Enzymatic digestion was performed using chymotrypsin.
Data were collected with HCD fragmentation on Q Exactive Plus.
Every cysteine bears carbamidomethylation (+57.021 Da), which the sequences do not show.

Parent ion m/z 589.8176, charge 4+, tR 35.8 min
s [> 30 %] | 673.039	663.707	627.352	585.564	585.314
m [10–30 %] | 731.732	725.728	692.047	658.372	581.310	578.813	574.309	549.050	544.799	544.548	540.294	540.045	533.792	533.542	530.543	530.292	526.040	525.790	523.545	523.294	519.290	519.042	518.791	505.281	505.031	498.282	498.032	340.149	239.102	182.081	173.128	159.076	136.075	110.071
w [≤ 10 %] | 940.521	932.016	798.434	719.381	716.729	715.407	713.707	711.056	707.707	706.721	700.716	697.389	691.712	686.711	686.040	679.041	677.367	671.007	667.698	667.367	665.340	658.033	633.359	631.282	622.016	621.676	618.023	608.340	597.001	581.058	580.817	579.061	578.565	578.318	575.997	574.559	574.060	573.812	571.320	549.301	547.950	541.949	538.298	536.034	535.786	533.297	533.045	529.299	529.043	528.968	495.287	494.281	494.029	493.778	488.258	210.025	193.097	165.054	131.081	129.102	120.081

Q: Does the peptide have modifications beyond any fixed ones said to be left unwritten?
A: No, none.

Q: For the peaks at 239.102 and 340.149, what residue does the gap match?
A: A gap of 101.047 fits threonine (T), residue mass 101.048.

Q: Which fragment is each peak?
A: 110.071 -> immonium H, 131.081 -> TG-CO internal, 136.075 -> immonium Y, 159.076 -> TG internal, 173.128 -> a2+, 182.081 -> y1+, 239.102 -> y2+, 340.149 -> y3+, 495.287 -> b13+++, 538.298 -> b14+++, 547.950 -> y15+++, 571.320 -> b10++, 575.997 -> b15+++, 585.314 -> precursor-H2O++++, 585.564 -> precursor-NH3++++, 608.340 -> b16+++, 627.352 -> b17+++, 631.282 -> y6+, 673.039 -> b18+++, 706.721 -> b19+++, 715.407 -> b6+, 719.381 -> y19+++, 725.728 -> b20+++, 798.434 -> b14-NH3++, 932.016 -> b17-NH3++, 940.521 -> b17++

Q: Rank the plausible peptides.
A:
#1 SLKTREGNVRVSRELPGHTGY, 99%

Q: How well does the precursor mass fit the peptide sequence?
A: m/z (calc) = 589.8175; error = +0.2 ppm.